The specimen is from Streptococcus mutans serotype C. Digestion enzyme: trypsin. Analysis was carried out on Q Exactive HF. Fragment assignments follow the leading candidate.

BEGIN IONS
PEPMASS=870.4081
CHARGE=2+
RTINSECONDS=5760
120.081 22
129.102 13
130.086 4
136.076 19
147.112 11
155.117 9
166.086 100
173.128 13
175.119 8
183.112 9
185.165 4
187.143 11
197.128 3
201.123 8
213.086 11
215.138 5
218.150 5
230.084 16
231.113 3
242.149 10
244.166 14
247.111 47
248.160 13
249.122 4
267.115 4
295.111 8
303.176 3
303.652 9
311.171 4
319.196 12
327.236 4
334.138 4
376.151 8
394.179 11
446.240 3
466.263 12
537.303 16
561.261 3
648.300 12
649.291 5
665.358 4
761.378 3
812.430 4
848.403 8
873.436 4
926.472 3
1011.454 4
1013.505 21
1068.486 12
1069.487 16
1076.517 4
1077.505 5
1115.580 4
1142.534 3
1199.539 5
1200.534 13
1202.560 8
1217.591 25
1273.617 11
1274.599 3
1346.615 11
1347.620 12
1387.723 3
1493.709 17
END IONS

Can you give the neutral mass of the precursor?
Neutral mass: 1738.802 Da; formula: (m/z − 1.00728) × 2.

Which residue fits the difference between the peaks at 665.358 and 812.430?
Difference 147.072, in line with phenylalanine (F) (residue mass 147.068).

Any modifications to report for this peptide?
Yes, the peptide is modified: oxidation on M2.

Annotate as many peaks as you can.
147.112 = y1 +K, 248.160 = y2 +T, 319.196 = y3 +A, 466.263 = y4 +F, 537.303 = y5 +A, 665.358 = y6 +Q, 812.430 = y7 +F, 926.472 = y8 +N, 1013.505 = y9 +S, 1217.591 = y11 +GF, 1493.709 = y13 +FE, 247.111 = b2 +VM(ox), 394.179 = b3 +F, 129.102 = y1-H2O, 130.086 = y1-NH3, 183.112 = b2-CH4SO, 1011.454 = b9-CH4SO, 334.138 = int. FEG, 120.081 = imm(F)

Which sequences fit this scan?
1. VM(ox)FEGFSNFQAFATK 99%
Another precursor seems to contribute: VIDESYVQPDYVMGYSLSEEQR/3 at m/z 869.74, with 175.119 = y1, 303.176 = y2, 561.261 = y4, 761.378 = y6, 848.403 = y7, 1068.486 = y9, 1199.539 = y10